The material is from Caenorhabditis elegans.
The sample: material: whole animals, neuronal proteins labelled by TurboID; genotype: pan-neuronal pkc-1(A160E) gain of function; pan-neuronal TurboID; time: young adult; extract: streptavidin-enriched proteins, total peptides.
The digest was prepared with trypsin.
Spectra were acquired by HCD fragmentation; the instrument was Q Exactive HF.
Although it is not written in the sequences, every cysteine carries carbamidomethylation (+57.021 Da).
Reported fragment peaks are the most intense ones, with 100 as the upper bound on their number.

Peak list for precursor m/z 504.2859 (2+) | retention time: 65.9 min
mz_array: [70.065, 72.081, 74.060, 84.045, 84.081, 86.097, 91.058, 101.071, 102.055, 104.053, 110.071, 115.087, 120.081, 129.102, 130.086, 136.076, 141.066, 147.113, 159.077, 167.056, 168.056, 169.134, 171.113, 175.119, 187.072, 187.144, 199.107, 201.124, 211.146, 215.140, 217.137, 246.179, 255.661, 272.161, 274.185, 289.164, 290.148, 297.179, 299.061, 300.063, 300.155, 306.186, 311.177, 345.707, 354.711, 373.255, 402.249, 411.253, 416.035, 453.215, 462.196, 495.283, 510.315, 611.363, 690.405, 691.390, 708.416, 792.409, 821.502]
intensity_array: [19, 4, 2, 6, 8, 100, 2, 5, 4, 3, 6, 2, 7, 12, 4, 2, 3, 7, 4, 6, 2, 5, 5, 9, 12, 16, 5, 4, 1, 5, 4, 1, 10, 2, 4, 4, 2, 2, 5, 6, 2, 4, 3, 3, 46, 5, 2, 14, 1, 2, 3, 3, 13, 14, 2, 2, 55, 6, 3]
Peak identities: 175.12 (y1+); 274.19 (y2+); 373.26 (y3+); 510.32 (y4+); 255.66 (y4++); 611.36 (y5+); 306.19 (y5++); 708.42 (y6+); 354.71 (y6++); 821.50 (y7+); 411.25 (y7++); 187.07 (b2+); 300.16 (b3+); 297.18 (y5-H2O++); 690.41 (y6-H2O+); 691.39 (y6-NH3+); 345.71 (y6-H2O++); 402.25 (y7-H2O++); 159.08 (a2+); 272.16 (a3+); 495.28 (parent-H2O++); 171.11 (internal PT-CO); 199.11 (internal PT); 211.15 (internal LP); 70.07 (immonium P); 72.08 (immonium V); 74.06 (immonium T); 86.10 (immonium L/I); 110.07 (immonium H)
Suggested sequence: ADLPTHVVR (high)
Modifications: none
Calculated monoisotopic mass: 1006.5560 Da
Mass error: +1.3 ppm
Matched intensity: 72%
Backbone bonds with an ion: 7 of 8
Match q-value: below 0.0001
Organism: Caenorhabditis elegans
Residues whose order the peaks leave open: A1-D2